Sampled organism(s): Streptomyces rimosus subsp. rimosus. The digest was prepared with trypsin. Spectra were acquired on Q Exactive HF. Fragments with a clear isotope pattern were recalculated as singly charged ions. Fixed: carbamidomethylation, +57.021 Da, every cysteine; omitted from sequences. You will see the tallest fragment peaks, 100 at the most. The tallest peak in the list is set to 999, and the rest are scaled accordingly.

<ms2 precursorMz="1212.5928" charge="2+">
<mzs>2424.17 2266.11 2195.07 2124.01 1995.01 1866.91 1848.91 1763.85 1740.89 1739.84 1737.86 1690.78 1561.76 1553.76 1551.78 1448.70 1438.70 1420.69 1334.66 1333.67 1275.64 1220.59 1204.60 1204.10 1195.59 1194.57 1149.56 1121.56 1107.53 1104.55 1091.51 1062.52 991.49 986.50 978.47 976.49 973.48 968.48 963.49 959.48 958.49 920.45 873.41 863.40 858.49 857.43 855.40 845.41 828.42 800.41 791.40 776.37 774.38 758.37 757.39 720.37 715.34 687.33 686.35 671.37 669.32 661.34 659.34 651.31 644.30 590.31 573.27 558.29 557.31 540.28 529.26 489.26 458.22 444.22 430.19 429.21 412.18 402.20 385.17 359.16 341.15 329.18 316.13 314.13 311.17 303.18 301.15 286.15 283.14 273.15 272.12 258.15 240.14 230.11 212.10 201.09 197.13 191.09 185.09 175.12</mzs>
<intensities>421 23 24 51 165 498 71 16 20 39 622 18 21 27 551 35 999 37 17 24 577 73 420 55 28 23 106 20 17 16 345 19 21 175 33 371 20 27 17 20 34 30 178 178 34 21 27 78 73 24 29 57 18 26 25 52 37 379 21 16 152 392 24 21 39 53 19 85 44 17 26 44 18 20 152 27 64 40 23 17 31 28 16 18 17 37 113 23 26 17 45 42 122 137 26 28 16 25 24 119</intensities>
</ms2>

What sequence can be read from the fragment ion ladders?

The neutral mass of the precursor (m/z 1212.5928, 2+) is 2423.171 Da.

The y-ion series, read from the C-terminus, with a start of 19.018 (water plus a proton):
y1 175.12: +156.10 = R
y2 303.18: +128.06 = Q
y3 489.26: +186.08 = W
y4 590.31: +101.05 = T
y5 661.34: +71.03 = A
y6 776.37: +115.03 = D
y7 863.40: +87.03 = S
y8 976.49: +113.09 = L/I
y9 1091.51: +115.02 = D
y10 1204.60: +113.09 = L/I
y11 1275.64: +71.04 = A
y12 1438.70: +163.06 = Y
y13 1551.78: +113.08 = L/I
y14 1737.86: +186.08 = W
y15 1866.91: +129.05 = E
y16 1995.01: +128.10 = K
y18 2195.07: +200.06 = possibly A + E (order not shown)
y19 2266.11: +71.04 = A
The last y ion falls 158.07 short of MH+, which corresponds to possibly A + S, or G + T (order not shown)

Beginning at a proton (1.007), read the b ions from the N-terminus:
b 230.11: +229.10 = possibly Q + T (order not shown)
b 301.15: +71.04 = A
b 430.19: +129.04 = E
b 558.29: +128.10 = K
b 687.33: +129.04 = E
b 873.41: +186.08 = W
b 986.50: +113.09 = L/I
b 1149.56: +163.06 = Y
b 1220.59: +71.03 = A
b 1333.67: +113.08 = L/I
b 1448.70: +115.03 = D
b 1763.85: +315.15 = an open gap

Sequence with mass gaps: [158.07 Da]AAEKEWLYALDLSDATWQR. L stands for leucine or isoleucine, which have the same mass.

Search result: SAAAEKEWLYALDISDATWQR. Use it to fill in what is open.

SA accounts for the 158.07 gap (calc. 158.069).
The whole peptide comes to 2423.176 Da, against 2423.171 measured.

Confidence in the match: 99%
Identified fragments: y12+ 1438.70 | y14+ 1737.86 | y11+ 1275.64 | y13+ 1551.78 | y15+ 1866.91 | precursor+ 2424.17 | y10+ 1204.60 | y5+ 661.34 | b7+ 687.33 | y8+ 976.49 | y9+ 1091.51 | y7+ 863.40 | b8+ 873.41 | b9+ 986.50 | y16+ 1995.01 | b5+ 430.19 | b7-H2O+ 669.32 | b3+ 230.11 | int EK-H2O 240.14 | y1+ 175.12 | b4+ 301.15 | b10+ 1149.56 | b6+ 558.29 | a8+ 845.41 | b11+ 1220.59 | y15-H2O+ 1848.91 | b5-H2O+ 412.18 | y6+ 776.37 | y4+ 590.31 | int AAE 272.12 | int KEWL 557.31 | y3+ 489.26 | int EK 258.15 | a5+ 402.20 | y2+ 303.18 | y12-H2O+ 1420.69 | b13+ 1448.70 | int AEK 329.18 | int AE 201.09 | b8-H2O+ 855.40 | b18++ 968.48 | int EWL 429.21 | b4-H2O+ 283.14 | b3-H2O+ 212.10 | y18+ 2195.07 | b12+ 1333.67 | a7+ 659.34 | y2-NH3+ 286.15 | y19+ 2266.11 | int KEW 444.22 | a10+ 1121.56 | y17++ 1062.52 | int EKEW 573.27 | int AEKE 458.22 | a4+ 273.15 | int AEK-H2O 311.17 | b6-H2O+ 540.28 | b16+ 1763.85 | int EW 316.13